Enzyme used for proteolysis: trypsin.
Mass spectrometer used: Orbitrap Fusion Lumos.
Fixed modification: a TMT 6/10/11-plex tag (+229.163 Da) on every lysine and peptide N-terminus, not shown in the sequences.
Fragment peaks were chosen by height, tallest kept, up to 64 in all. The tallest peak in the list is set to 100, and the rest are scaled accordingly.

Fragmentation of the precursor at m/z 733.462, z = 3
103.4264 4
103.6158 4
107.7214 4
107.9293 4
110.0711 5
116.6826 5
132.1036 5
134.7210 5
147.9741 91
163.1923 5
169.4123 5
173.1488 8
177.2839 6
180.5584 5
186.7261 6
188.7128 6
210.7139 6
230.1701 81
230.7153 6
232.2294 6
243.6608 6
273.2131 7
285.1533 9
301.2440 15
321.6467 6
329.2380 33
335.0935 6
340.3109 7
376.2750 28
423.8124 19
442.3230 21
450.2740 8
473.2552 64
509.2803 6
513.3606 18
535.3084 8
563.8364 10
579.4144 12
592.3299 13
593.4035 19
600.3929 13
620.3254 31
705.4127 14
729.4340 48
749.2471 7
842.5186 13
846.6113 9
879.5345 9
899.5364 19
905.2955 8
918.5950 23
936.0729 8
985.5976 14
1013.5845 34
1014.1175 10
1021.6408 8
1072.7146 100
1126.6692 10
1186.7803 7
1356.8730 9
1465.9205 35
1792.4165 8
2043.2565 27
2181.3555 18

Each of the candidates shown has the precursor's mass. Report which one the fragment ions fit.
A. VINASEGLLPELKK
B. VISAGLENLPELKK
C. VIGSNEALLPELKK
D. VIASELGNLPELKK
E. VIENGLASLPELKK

D
Totals of matched b and y ions: 9 for A, 11 for B, 9 for C, 15 for D and 9 for E.

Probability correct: 0.99
Annotated peaks:
mz,ion
230.1701,whole tag
285.1533,LGN internal
301.2440,a1
329.2380,b1
376.2750,y1
423.8124,y3²⁺
442.3230,b2
513.3606,b3
593.4035,y6²⁺
600.3929,b4
729.4340,b5
842.5186,b6
846.6113,y3
899.5364,b7
1013.5845,b8
1072.7146,y5
1126.6692,b9
1356.8730,y8